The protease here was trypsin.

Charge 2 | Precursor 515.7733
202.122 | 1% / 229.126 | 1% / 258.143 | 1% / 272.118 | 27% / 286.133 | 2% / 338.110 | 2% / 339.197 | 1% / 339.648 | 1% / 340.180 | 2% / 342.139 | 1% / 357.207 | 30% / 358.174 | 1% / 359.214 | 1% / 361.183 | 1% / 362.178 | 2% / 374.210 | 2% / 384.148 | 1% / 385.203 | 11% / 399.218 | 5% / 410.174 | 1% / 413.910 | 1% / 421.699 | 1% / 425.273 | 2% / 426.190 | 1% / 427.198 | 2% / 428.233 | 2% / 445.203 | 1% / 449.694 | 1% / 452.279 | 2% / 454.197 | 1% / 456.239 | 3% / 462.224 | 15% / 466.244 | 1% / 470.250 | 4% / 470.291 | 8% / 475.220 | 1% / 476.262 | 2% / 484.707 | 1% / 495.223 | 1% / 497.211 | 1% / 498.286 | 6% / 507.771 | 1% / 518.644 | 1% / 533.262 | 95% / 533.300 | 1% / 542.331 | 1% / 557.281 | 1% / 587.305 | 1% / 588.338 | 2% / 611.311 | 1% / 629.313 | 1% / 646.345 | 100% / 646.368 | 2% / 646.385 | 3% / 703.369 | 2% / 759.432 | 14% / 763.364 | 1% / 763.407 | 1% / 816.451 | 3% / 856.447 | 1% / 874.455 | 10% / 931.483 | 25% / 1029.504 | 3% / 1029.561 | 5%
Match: VGDIIATEGR - almost certain
Modifications: none
Chemical formula: C43H75N13O16
Theoretical neutral mass: 1029.5455 Da
Matched intensity: 74%
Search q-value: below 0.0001
Neutral mass: 1029.532 Da
Stretches of unproven order: E8-G9
Marked peaks: 646.345 [y6], 533.262 [y5], 272.118 [b3], 931.483 [y9], 462.224 [y4], 759.432 [y7], 385.203 [b4], 874.455 [y8], 470.291 [a5], 498.286 [b5], 399.218 [int GDII], 445.203 [y4-NH3], 629.313 [y6-NH3], 466.244 [y9 2+], 361.183 [y3], 856.447 [b9]